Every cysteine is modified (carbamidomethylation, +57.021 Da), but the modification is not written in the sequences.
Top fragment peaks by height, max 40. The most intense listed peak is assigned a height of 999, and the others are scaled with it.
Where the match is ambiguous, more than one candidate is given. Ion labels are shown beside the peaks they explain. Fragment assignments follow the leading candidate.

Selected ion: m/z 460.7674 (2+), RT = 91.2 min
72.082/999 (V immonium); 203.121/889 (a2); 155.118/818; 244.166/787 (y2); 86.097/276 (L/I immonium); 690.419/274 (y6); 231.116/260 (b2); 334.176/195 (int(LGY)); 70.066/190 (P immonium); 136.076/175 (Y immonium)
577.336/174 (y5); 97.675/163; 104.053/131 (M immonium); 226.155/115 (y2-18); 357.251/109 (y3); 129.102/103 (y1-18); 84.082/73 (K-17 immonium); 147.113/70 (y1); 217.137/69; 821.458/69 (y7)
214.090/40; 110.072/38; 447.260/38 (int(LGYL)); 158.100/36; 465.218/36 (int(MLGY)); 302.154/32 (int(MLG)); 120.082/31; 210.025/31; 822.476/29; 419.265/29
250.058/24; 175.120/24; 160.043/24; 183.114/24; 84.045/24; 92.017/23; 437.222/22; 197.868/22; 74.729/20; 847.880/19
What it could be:
1. VMLGYLPK (0.99)
PTMs: none
Molecular formula: C44H73N9O10S
Calculated monoisotopic mass: 919.5201 Da
Precursor mass error: +0.1 ppm
Matched intensity: 77%
Bonds covered: 6 of 7
Neutral mass: 919.520 Da
Residues the ladder does not order: G4-Y5

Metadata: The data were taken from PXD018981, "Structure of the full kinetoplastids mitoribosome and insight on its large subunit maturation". Species in the dataset: Leishmania tarentolae and Trypanosoma cruzi cruzi. Digested with trypsin. Which instrument and fragmentation? Q Exactive and HCD.